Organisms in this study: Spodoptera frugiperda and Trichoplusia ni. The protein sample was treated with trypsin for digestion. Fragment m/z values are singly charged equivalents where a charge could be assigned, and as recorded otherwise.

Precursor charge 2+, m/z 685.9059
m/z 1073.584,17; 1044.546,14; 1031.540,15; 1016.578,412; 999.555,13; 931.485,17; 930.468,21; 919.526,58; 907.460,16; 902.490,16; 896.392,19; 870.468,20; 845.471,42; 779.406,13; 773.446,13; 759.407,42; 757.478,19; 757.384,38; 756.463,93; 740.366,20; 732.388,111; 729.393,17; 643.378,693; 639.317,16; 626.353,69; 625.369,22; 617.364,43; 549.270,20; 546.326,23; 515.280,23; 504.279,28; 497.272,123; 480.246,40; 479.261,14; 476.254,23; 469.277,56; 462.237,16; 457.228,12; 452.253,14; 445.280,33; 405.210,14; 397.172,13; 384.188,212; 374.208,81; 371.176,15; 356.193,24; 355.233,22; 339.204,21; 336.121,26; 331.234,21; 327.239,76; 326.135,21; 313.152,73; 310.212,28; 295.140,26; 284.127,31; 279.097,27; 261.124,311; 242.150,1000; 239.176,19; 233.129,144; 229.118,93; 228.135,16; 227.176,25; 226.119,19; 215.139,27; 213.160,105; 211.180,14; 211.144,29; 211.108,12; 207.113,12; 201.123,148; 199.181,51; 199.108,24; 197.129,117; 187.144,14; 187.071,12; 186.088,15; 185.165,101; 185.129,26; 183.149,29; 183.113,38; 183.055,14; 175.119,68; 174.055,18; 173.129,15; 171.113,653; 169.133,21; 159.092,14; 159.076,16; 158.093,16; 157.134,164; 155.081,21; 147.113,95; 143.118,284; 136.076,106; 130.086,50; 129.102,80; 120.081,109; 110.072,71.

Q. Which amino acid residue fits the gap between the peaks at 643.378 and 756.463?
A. The gap is 113.085, which matches leucine or isoleucine (L/I), residue mass 113.084.

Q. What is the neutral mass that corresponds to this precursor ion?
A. Take the m/z, subtract 1.00728, multiply what remains by 2, and you get 1369.797 Da.

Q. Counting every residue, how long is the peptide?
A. 13 residues.

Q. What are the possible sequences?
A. GIAIPYIPTNALK
Confidence: 99%

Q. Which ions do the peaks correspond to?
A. y(1)-18 at 129.102 | y(1)-17 at 130.086 | immonium Y at 136.076 | a(2) at 143.118 | y(1) at 147.113 | int IA-28 at 157.134 | int NA-28 at 158.093 | b(2) at 171.113 | int IP-28 at 183.149 | int IA at 185.129 | int NA at 186.088 | int PT at 199.108 | int IP at 211.144 | int PY-28 at 233.129 | b(3) at 242.150 | int PY at 261.124 | int PTN-18 at 295.140 | int PTN at 313.152 | a(4) at 327.239 | y(3) at 331.234 | b(4) at 355.233 | int IPY at 374.208 | int PTNA at 384.188 | y(4) at 445.280 | int PTNAL at 497.272 | y(5) at 546.326 | y(6)-18 at 625.369 | y(6)-17 at 626.353 | y(6) at 643.378 | y(7) at 756.463 | y(8) at 919.526 | y(9)-17 at 999.555 | y(9) at 1016.578

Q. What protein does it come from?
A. SFRICE_023569 (SFRICE_023569, A0A2H1WC86, Spodoptera frugiperda), residues 242 to 254 (shared; other genes: 1).

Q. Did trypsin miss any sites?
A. None were missed.

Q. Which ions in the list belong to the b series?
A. b2, b3 and b4.

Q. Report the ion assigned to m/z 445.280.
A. m/z: 445.280 | Ion: y(4) | Description: the last 4 residues (NALK), charge 1+